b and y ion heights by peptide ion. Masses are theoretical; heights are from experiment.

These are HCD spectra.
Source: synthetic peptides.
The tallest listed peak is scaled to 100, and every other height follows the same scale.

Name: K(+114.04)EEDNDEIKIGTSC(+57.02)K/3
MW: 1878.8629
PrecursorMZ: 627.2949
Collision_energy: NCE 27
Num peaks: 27
147.113 6 y1
307.143 5 y2
372.188 10 b2
394.175 4 y3
397.215 20 y7^2+
423.167 2 b6^2+
453.758 17 y8^2+
495.223 5 y4
501.230 6 b3
518.279 5 y9^2+
552.245 35 y5
575.792 2 y10^2+
608.278 100 b9^2+
616.257 8 b4
632.814 15 y11^2+
664.820 11 b10^2+
665.329 50 y6
690.327 16 y12^2+
730.300 4 b5
754.849 53 y13^2+
793.424 22 y7
819.370 27 y14^2+
845.327 10 b6
867.386 4 b14^2+
906.508 6 y8
974.370 22 b7
1087.454 16 b8

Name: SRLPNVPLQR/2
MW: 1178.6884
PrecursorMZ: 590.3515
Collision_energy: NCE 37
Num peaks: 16
175.119 94 y1
244.140 31 b2
303.178 10 y2
334.198 9 b6^2+
357.224 8 b3
382.724 8 b7^2+
412.243 16 y7^2+
513.314 43 y4
568.320 22 b5
612.383 12 y5
667.389 44 b6
726.426 13 y6
823.478 100 y7
877.525 10 b8
936.562 25 y8
1005.584 8 b9

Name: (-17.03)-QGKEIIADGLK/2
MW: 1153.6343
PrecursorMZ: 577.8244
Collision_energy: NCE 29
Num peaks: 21
147.113 51 y1
169.061 2 b2
260.197 8 y2
297.156 25 b3
317.218 92 y3
362.205 1 b7^2+
419.719 1 b8^2+
426.198 78 b4
432.245 23 y4
448.230 1 b9^2+
493.798 14 y9^2+
503.282 81 y5
539.282 65 b5
616.366 100 y6
652.366 23 b6
723.404 5 b7
729.451 47 y7
838.430 18 b8
858.493 30 y8
895.452 8 b9
1008.536 6 b10

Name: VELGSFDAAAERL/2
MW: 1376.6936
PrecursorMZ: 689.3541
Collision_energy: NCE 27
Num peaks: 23
229.118 100 b2
288.203 6 y2
342.202 13 b3
399.224 5 b4
417.246 7 y3
486.256 3 b5
488.283 19 y4
490.246 2 y9^2+
518.757 1 y10^2+
559.320 22 y5
575.299 35 y11^2+
623.807 2 b12^2+
630.357 26 y6
633.324 2 b6
639.820 3 y12^2+
745.384 32 y7
748.351 2 b7
892.452 27 y8
961.463 1 b10
979.484 22 y9
1036.506 67 y10
1149.590 47 y11
1278.632 4 y12

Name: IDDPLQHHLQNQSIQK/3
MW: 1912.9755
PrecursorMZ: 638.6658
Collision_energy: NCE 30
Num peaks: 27
147.113 12 y1
229.118 27 b2
275.171 12 y2
344.145 15 b3
388.255 3 y3
441.198 3 b4
475.287 7 y4
478.733 2 b8^2+
548.299 7 y9^2+
603.346 2 y5
616.828 13 y10^2+
656.326 2 b11^2+
680.858 7 y11^2+
717.389 10 y6
720.355 4 b12^2+
737.400 11 y12^2+
763.871 8 b13^2+
785.926 100 y13^2+
820.413 2 b14^2+
843.440 33 y14^2+
845.448 12 y7
884.442 2 b15^2+
900.953 50 y15^2+
956.458 3 b8
958.532 9 y8
1095.591 12 y9
1232.649 8 y10

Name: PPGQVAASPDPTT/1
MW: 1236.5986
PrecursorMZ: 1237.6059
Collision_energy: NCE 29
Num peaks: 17
252.134 1 b3
318.166 7 y3
380.193 11 b4
479.261 18 b5
530.246 12 y5
550.298 19 b6
617.278 7 y6
621.336 27 b7
688.315 1 y7
708.367 42 b8
759.352 2 y8
805.420 2 b9
858.420 2 y9
920.447 100 b10
1043.500 5 y11
1118.548 5 b12
1140.553 6 y12